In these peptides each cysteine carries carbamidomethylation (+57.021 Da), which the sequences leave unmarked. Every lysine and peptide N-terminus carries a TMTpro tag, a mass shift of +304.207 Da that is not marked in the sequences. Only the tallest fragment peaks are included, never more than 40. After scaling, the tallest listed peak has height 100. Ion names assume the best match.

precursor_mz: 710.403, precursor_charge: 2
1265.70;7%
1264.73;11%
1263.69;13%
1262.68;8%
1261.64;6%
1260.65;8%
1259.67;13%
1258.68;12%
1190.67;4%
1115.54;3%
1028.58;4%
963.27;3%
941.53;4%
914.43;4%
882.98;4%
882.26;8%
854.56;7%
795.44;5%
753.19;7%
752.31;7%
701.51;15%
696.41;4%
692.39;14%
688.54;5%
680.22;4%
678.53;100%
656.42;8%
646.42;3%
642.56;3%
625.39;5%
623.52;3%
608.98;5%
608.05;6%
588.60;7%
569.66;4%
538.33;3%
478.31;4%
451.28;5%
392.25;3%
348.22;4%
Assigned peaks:
- y3 +SSK, 625.39
- y8, 1028.58
- b1 +S, 392.25
- b6, 795.44
- p-H2O²⁺, 701.51
Peptide matches:
- SSSGTASSK - 0.99
Mods: only the fixed ones
Chemical formula: C46[13C]14H104N12[15N]4O22
Calculated mass: 1418.7862 Da
Bonds covered: 2 of 8
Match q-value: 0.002
Source protein: Roundabout guidance receptor 2 (Robo2, A0ABK0LCL0)
Protein's organism: Rattus norvegicus
Observed mass: 1418.791 Da

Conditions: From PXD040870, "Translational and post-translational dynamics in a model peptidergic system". The origin of the sample is Rattus norvegicus. Conditions of this sample: strain: Sprague Dawley; material: supraoptic nucleus (neuronal cell bodies); group: treatments mixed within TMT plex: control and 48 h water deprivation; fraction: 12. The proteins were cleaved with trypsin. The fragmentation method was CID, and the measurements were made on Orbitrap Fusion Lumos. Fragment tolerance: 0.5 m/z.